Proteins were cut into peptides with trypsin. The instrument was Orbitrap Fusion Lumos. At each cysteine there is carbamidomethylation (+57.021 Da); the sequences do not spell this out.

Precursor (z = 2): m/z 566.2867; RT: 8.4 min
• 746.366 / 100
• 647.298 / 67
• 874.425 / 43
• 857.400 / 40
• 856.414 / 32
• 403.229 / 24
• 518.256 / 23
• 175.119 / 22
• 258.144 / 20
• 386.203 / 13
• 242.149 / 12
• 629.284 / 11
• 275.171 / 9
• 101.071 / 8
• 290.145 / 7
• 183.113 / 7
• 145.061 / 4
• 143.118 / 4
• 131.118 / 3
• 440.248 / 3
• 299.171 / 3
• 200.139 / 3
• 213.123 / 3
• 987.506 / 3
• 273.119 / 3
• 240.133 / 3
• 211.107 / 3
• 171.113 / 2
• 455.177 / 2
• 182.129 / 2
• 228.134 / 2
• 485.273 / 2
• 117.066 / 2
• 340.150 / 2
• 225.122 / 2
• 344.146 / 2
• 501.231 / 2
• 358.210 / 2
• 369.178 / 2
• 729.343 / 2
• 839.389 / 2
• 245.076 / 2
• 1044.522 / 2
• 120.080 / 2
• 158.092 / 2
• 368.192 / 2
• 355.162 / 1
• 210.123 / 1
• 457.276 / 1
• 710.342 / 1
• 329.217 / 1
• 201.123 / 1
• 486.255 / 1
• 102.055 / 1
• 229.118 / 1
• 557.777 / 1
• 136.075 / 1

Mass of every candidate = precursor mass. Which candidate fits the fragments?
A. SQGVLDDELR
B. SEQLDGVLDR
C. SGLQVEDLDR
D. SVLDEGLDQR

C, sequence SGLQVEDLDR. The counts of b and y ions that match are 5 for A, 5 for B, 14 for C and 2 for D.

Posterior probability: 99%
Peak assignments:
y1 175.12
y2 290.15
y3 403.23
y4 518.26
y5 647.30
y6 746.37
y7 874.43
y8 987.51
y9 1044.52
b2 145.06
b3 258.14
b4 386.20
b5 485.27
b7 729.34
y1-NH3 158.09
y2-NH3 273.12
y4-NH3 501.23
y5-H2O 629.28
y7-H2O 856.41
y7-NH3 857.40
b3-H2O 240.13
b4-H2O 368.19
b4-NH3 369.18
a2 117.07
a4 358.21
a5 457.28
prec-NH3^2+ 557.78
GL-CO internal 143.12
GL internal 171.11
QV-CO internal 200.14
VE-CO internal 201.12
VE-H2O internal 211.11
QV internal 228.13
VE internal 229.12
LQ internal 242.15
ED internal 245.08
GLQ internal 299.17
VED internal 344.15
Q immonium 101.07
E immonium 102.06